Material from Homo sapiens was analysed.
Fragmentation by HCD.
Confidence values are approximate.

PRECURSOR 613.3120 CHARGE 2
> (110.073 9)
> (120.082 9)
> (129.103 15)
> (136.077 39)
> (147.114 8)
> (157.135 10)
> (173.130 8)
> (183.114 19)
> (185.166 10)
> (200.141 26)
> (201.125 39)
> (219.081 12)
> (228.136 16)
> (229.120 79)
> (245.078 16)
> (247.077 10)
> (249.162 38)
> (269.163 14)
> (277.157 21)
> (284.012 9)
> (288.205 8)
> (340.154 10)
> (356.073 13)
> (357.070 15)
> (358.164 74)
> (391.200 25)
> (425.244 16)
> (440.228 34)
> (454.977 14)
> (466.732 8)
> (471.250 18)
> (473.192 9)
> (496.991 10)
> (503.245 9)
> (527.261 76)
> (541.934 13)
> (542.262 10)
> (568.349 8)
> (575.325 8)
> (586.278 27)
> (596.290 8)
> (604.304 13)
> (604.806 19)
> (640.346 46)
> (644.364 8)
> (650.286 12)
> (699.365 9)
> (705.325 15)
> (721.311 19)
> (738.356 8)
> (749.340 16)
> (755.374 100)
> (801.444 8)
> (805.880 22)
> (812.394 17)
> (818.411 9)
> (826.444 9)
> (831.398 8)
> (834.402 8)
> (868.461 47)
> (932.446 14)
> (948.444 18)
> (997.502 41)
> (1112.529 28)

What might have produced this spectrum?
1. LDELDLSGNHL, probability 0.99

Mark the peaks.
110.073 (H immonium); 201.125 (a2+); 229.120 (b2+); 245.078 (int. DE); 269.163 (y2+); 340.154 (b3-H2O+); 358.164 (b3+); 440.228 (y4+); 471.250 (b4+); 473.192 (int. DELD); 527.261 (y5+); 586.278 (b5+); 604.304 (precursor-H2O++); 604.806 (precursor-H2O++ 13C); 640.346 (y6+); 699.365 (b6+); 755.374 (y7+); 868.461 (y8+); 997.502 (y9+); 1112.529 (y10+)

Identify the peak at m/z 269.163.
The signal at m/z 269.163 is annotated y2+: the last 2 residues (HL), charge 1+.